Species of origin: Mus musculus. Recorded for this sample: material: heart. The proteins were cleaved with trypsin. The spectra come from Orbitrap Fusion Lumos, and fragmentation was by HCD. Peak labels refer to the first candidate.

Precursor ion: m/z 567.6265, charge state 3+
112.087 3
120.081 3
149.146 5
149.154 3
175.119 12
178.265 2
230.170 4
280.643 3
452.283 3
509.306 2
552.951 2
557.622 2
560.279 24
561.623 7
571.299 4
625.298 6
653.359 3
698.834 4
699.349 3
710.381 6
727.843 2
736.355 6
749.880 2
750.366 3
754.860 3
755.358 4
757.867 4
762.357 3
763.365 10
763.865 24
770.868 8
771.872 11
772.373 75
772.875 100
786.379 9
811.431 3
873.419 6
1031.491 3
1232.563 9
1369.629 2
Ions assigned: [(175.119, "y1 +R"), (560.279, "y5"), (280.643, "y5++"), (625.298, "y13++"), (452.283, "b1 +[+304.2071]-F"), (509.306, "b2 +G"), (653.359, "b4 +GS"), (710.381, "b5 +G"), (811.431, "b6 +T"), (571.299, "b9++ +SSR"), (699.349, "y6-NH3"), (786.379, "y7-NH3"), (873.419, "y8-NH3"), (1031.491, "y10-NH3"), (1232.563, "y13-NH3"), (561.623, "parent-H2O+++"), (112.087, "R-NH3 immonium"), (120.081, "F immonium")]
Candidate sequences:
1. [+304.2071]-FGGSGTSSRPSSNR: almost certain
Calculated monoisotopic mass: 1699.8562 Da | Bonds covered: 7 of 13 | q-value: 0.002 | Protein: Vimentin (Vim, P20152) | Species: Mus musculus | Residues whose order the peaks leave open: G3-S4, S7-R9, P10-N13